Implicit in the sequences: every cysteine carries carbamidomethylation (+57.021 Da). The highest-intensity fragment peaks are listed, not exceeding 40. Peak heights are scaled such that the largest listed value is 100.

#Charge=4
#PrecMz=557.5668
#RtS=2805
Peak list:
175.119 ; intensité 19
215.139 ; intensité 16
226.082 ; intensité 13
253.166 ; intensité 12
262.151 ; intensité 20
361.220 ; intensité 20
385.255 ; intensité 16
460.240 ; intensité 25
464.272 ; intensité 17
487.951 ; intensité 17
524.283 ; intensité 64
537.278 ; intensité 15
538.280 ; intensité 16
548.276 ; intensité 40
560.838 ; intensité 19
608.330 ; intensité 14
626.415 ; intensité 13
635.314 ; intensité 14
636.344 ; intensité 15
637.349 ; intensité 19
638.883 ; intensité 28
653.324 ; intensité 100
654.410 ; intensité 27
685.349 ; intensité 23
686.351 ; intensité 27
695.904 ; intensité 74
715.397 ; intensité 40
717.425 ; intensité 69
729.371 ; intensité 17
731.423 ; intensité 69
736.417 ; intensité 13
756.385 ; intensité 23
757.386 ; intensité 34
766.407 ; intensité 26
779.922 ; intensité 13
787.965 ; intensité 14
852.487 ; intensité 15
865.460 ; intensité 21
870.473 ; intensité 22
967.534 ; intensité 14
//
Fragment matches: 175.12 y1 | 262.15 y2 | 361.22 y3 | 524.28 y4 | 653.32 y5 | 766.41 y6 | 560.84 b10 2+ | 638.88 b12 2+ | 695.90 b13 2+ | 464.27 b13 3+ | 731.42 b14 2+ | 487.95 b14 3+ | 787.97 b15 2+ | 852.49 b16 2+ | 635.31 y5-H2O | 253.17 b2-NH3
Hits:
* LRPKGGRQINVGNALEYVSR (confidence 90%)
Modifications: none
Theoretical neutral mass: 2226.2345 Da
Explained intensity: 49%
Bonds covered: 9 of 19
Protein match: Collagen alpha-3(VI) chain (COL6A3, P12111)
Species: Homo sapiens
Observed mass: 2226.238 Da

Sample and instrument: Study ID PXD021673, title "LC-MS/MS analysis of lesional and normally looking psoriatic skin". Sample: Homo sapiens. Conditions of this sample: material: healthy skin; clinical group: healthy volunteer. The enzyme used for digestion was trypsin. Precursors were fragmented using HCD; instrument: Q Exactive.